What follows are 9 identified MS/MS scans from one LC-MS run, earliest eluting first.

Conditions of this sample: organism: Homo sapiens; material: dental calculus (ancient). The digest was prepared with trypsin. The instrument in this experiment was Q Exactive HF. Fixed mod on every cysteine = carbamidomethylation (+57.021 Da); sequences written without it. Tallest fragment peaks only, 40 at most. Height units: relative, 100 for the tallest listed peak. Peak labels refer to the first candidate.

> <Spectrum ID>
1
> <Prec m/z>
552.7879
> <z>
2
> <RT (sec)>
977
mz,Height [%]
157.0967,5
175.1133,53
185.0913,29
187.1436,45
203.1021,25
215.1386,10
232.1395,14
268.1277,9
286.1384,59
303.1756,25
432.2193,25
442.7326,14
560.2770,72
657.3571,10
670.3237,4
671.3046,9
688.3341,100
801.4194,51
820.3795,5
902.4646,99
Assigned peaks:
232.1395	y2+ +GR
303.1756	y3+ +A
432.2193	y4+ +E
560.2770	y5+ +Q
688.3341	y6+ +Q
801.4194	y7+ +L
902.4646	y8+ +T
203.1021	b2+ +TT
670.3237	y6-H2O+
671.3046	y6-NH3+
442.7326	y8-H2O++
185.0913	b2-H2O+
286.1384	b3-H2O+
187.1436	int(TL-CO)
215.1386	int(TL)
Sequences that fit: {"TTTLQQEAGR": "confident"}
Modified residues: none
Formula: C44H77N15O18
Cleavages seen: 7 of 9
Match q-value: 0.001

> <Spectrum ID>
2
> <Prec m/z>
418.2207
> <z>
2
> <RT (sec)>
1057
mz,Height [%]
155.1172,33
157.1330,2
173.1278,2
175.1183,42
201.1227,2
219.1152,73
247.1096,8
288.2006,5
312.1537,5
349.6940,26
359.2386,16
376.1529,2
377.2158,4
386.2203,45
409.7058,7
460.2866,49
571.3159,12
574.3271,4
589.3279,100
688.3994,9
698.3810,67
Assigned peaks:
175.1183	y1+ +R
288.2006	y2+ +I
359.2386	y3+ +A
460.2866	y4+ +T
589.3279	y5+ +E
688.3994	y6+ +V
247.1096	b2+ +M(+15.99)V
376.1529	b3+ +E
571.3159	y5-H2O+
312.1537	b3-CH4SO+
219.1152	a2+
386.2203	precursor-CH4SO++
409.7058	precursor-NH3++
Sequences that fit: {"M(+15.99)VETAIR": "confident"}
Modified residues: oxidation on M1
Formula: C34H62N10O12S
Cleavages seen: 6 of 6
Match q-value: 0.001

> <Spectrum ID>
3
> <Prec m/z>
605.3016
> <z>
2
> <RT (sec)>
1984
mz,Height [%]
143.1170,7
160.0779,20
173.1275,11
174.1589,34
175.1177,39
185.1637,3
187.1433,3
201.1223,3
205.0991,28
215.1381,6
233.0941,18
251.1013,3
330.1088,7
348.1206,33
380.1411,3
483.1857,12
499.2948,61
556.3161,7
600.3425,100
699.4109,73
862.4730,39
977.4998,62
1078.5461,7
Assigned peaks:
175.1177	y1+ +R
499.2948	y5+
600.3425	y6+ +T
699.4109	y7+ +V
862.4730	y8+ +Y
977.4998	y9+ +D
1078.5461	y10+ +T
233.0941	b2+ +MT
348.1206	b3+ +D
330.1088	b3-H2O+
205.0991	a2+
173.1275	int(VT-CO)
201.1223	int(VT)
380.1411	int(TDY)
Sequences that fit: {"MTDYVTPAGVR": "confident"}
Modified residues: none
Formula: C52H84N14O17S
Cleavages seen: 7 of 10
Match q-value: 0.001

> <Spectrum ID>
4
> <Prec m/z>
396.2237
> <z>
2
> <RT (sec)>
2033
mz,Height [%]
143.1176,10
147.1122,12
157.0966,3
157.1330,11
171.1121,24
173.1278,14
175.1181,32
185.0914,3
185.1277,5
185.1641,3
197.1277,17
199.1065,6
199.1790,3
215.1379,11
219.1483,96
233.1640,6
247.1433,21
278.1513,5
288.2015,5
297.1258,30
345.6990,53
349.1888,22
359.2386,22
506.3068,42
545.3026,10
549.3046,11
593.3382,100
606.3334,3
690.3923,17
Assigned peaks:
175.1181	y1+ +R
288.2015	y2+ +I
359.2386	y3+ +A
506.3068	y4+ +F
593.3382	y5+ +S
690.3923	y6+ +P
345.6990	y6++
199.1065	b2+ +TP
171.1121	a2+
157.0966	int(PS-CO)
157.1330	int(AI-CO)
185.0914	int(PS)
185.1277	int(AI)
Sequences that fit: {"TPSFAIR": "confident"}
Modified residues: none
Formula: C36H58N10O10
Cleavages seen: 6 of 6
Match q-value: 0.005

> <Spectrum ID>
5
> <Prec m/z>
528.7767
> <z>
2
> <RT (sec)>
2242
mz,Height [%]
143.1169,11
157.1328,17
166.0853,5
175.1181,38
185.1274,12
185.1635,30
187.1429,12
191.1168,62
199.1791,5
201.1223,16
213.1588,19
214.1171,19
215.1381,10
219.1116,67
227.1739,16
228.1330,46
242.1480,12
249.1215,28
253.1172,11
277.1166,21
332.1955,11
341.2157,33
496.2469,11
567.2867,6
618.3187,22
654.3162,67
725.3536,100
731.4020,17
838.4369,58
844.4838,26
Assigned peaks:
175.1181	y1+ +R
496.2469	y4+ +YAS
567.2867	y5+ +A
654.3162	y6+ +S
725.3536	y7+ +A
838.4369	y8+ +L
219.1116	b2+ +AF
332.1955	b3+ +L
191.1168	a2+
157.1328	int(LA-CO)
185.1274	int(LA)
Sequences that fit: {"AFLASAYASR": "probable"}
Modified residues: none
Formula: C48H73N13O14
Cleavages seen: 6 of 9
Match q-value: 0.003

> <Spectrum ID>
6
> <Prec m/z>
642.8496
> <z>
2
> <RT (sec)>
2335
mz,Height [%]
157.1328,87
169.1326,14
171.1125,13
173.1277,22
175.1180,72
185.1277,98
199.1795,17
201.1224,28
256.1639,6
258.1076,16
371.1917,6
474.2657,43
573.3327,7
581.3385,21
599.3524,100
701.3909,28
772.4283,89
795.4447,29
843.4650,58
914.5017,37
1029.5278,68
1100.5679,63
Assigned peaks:
175.1180	y1+ +R
474.2657	y4+ +GIE
573.3327	y5+ +V
701.3909	y6+ +Q
772.4283	y7+ +A
843.4650	y8+ +A
914.5017	y9+ +A
1029.5278	y10+ +D
1100.5679	y11+ +A
185.1277	b2+ +AL
256.1639	b3+ +A
371.1917	b4+ +D
157.1328	a2+
171.1125	int(GI)
258.1076	int(ADA)
Sequences that fit: {"ALADAAAQVGIER": "confident"}
Modified residues: none
Formula: C54H93N17O19
Cleavages seen: 9 of 12
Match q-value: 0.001

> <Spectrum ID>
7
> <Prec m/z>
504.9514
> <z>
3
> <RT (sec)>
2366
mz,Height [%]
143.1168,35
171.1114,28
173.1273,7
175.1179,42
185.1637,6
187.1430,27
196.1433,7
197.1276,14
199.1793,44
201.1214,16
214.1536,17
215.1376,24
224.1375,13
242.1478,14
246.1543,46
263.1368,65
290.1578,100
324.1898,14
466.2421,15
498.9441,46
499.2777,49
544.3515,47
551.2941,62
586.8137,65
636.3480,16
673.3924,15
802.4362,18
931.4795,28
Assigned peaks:
175.1179	y1+ +R
246.1543	y2+ +A
544.3515	y5+ +GLK
673.3924	y6+ +E
802.4362	y7+ +E
931.4795	y8+ +E
466.2421	y8++
551.2941	y10++ +GI
586.8137	y11++ +A
636.3480	y12++ +V
242.1478	b2+ +QL
224.1375	b2-H2O+
324.1898	b3-NH3+
214.1536	a2+
498.9441	precursor-H2O+++
143.1168	int(VA-CO)
171.1114	int(VA)
499.2777	precursor-H2O+++ isotope
Sequences that fit: {"QLVAGIEEEGLKAR": "confident"}
Modified residues: none
Formula: C65H113N19O22
Cleavages seen: 9 of 13
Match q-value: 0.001

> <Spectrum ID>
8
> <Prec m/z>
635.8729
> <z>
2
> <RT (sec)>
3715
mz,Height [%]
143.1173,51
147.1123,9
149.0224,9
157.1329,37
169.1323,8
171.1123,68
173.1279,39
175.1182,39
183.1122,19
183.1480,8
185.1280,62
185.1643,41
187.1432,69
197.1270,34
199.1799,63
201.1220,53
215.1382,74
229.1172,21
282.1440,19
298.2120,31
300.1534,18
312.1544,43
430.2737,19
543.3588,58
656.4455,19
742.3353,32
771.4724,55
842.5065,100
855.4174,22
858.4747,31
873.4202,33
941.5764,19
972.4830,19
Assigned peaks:
175.1182	y1+ +R
430.2737	y4+ +VVG
543.3588	y5+ +I
656.4455	y6+ +L
771.4724	y7+ +D
842.5065	y8+ +A
941.5764	y9+ +V
201.1220	b2+ +LS
183.1122	b2-H2O+
312.1544	b3-H2O+
173.1279	a2+
282.1440	int(EVA-H2O)
300.1534	int(EVA)
Sequences that fit: {"LSEVADLIVVGR": "confident"}
Modified residues: none
Formula: C56H99N15O18
Cleavages seen: 8 of 11
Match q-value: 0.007

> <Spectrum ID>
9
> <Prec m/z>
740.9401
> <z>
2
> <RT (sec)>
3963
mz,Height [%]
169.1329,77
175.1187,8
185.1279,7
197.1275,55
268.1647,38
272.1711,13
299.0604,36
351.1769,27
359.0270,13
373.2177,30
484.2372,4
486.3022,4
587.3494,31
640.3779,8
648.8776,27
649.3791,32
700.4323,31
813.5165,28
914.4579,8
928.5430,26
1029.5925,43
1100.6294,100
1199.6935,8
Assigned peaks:
175.1187	y1+ +R
272.1711	y2+ +P
373.2177	y3+ +T
486.3022	y4+ +I
587.3494	y5+ +T
700.4323	y6+ +L
813.5165	y7+ +L
928.5430	y8+ +D
1029.5925	y9+ +T
1100.6294	y10+ +A
1199.6935	y11+ +V
648.8776	y12++ +P
185.1279	b2+ +LA
169.1329	int(PV-CO)
197.1275	int(PV)
268.1647	int(APV)
484.2372	int(PVATD)
649.3791	y12++ isotope
Sequences that fit: {"LAPVATDLLTITPR": "confident"}
Modified residues: none
Formula: C67H117N17O20
Cleavages seen: 12 of 13
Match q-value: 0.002